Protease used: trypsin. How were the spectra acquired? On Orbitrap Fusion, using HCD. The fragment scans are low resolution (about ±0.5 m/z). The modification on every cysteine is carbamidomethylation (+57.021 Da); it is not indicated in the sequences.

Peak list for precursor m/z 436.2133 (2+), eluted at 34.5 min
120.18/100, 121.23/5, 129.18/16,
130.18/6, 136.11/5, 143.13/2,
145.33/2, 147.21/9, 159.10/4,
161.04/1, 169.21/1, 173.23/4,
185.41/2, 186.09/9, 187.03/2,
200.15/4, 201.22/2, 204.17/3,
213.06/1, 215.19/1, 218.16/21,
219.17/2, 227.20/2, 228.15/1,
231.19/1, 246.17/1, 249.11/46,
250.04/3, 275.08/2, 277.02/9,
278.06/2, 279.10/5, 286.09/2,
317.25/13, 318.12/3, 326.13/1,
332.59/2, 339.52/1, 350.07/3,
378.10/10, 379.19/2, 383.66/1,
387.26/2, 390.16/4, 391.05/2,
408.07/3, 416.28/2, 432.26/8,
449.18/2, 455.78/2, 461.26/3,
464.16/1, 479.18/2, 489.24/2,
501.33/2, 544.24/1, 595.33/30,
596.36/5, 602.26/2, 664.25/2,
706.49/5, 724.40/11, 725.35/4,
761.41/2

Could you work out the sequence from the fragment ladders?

The precursor m/z of 436.2133 at charge 2+ translates to a neutral mass of 870.412 Da.

y ions: C-terminus first, starting mass water plus a proton (19.018):
y1 147.21: +128.19 = K/Q
y2 218.16: +70.95 = A
y3 317.25: +99.09 = V
y4 432.26: +115.01 = D
y5 595.33: +163.07 = Y
y6 724.40: +129.07 = E
What is left from the last y ion to MH+: 147.02 = F

Beginning at a proton (1.007), read the b ions from the N-terminus:
b2 277.02: +276.01 = a gap that may be E + F, or E + M(+15.99), or L/I + Y (this step gives no order)
b ion 725.35: +448.33 = a stretch that the mass alone does not identify
Last b ion to MH+ minus water: 128.06 = K/Q

The matched peptide reads FEYDVAK and has a calculated mass of 870.412 Da. Caveat: nothing in these steps tells K from Q.

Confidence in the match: 99%
Annotated peaks: 249.11 [a2]; 595.33 [y5]; 218.16 [y2]; 129.18 [y1-H2O]; 317.25 [y3]; 724.40 [y6]; 277.02 [b2]; 147.21 [y1]; 432.26 [y4]; 136.11 [Imm-Y]; 596.36 [y5 iso1]; 706.49 [y6-H2O]; 200.15 [y2-H2O]; 725.35 [b6]